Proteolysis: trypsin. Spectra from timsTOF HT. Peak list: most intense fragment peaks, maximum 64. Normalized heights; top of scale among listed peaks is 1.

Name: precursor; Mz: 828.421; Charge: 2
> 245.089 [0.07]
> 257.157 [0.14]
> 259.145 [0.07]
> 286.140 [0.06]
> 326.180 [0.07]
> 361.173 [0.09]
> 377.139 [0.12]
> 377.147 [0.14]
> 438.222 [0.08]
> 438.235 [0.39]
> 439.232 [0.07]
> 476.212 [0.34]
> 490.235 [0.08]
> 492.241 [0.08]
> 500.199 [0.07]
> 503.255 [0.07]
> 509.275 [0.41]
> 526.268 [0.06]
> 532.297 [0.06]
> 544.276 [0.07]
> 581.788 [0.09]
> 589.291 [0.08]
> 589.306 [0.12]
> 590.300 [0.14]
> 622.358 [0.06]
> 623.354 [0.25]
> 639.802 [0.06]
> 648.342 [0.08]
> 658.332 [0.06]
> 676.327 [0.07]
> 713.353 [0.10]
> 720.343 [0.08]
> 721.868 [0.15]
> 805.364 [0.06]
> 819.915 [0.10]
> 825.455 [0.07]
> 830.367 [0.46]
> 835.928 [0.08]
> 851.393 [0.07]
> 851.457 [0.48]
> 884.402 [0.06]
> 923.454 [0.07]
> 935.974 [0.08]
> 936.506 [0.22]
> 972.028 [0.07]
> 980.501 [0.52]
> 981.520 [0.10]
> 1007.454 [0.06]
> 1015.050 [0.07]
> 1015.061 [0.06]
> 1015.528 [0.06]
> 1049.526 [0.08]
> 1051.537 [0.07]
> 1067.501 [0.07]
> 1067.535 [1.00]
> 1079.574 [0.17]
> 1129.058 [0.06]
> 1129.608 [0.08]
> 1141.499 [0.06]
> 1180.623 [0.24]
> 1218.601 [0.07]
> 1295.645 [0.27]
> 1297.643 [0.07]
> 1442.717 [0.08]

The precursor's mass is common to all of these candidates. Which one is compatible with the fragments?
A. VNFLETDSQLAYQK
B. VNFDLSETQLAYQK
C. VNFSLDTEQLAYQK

Answer B: VNFDLSETQLAYQK.

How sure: 0.99
Labelled peaks: [(1067.535, "y(9)"), (980.501, "y(8)"), (851.457, "y(7)"), (509.275, "y(4)"), (438.235, "y(3)"), (476.212, "b(4)"), (1295.645, "y(11)"), (1180.623, "y(10)"), (721.868, "y(12)^2"), (377.147, "internal NFD"), (713.353, "y(12)-17^2"), (819.915, "p-17^2"), (492.241, "y(4)-17"), (1049.526, "y(9)-18"), (1442.717, "y(12)"), (589.291, "b(5)"), (676.327, "b(6)"), (1218.601, "b(11)"), (622.358, "y(5)"), (805.364, "b(7)"), (639.802, "y(11)-17^2")]